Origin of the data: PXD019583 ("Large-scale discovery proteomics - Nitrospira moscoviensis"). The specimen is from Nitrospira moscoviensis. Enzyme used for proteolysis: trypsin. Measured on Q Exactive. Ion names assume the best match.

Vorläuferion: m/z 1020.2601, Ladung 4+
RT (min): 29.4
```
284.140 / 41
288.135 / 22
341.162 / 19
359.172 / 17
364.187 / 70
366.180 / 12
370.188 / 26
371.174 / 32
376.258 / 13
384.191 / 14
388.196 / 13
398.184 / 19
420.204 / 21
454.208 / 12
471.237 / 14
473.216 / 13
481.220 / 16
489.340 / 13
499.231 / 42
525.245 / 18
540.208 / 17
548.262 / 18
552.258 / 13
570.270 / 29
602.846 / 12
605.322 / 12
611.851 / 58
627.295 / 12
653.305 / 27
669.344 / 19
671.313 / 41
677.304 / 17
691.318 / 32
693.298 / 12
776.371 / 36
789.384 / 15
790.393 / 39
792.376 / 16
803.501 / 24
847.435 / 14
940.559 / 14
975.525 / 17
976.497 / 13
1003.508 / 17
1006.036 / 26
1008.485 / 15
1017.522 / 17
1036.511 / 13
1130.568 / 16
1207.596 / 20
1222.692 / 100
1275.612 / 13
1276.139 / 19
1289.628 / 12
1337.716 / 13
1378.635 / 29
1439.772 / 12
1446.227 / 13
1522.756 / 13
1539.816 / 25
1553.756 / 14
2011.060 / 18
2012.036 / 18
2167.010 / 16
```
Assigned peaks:
- y3, 376.258
- y4, 489.340
- y7, 803.501
- y8, 940.559
- y11, 1222.692
- y11^2, 611.851
- y12, 1337.716
- y14, 1539.816
- y18, 2011.060
- y18^2, 1006.036
- y11-H2O^2, 602.846
- b4-H2O, 398.184
- b5-H2O, 499.231
- b6-H2O, 570.270
- b7-H2O, 671.313
- int(WTA-H2O), 341.162
- int(WTA), 359.172
- int(PWS), 371.174
Possible sequences:
1. AGTWTATPWSGAGLAVHTGEDPFNITTDPNAHGKEIKTK at M+1 (prob. 15%)
2. AGTWTATPWSGAGLAVHTGEDPFN(deam)ITTDPNAHGKEIKTK (prob. 10%)
3. AGTWTATPWSGAGIAVHTGEDPFN(deam)ITTDPNAHGKEIKTK (prob. 10%)
4. something unlisted (prob. 65%)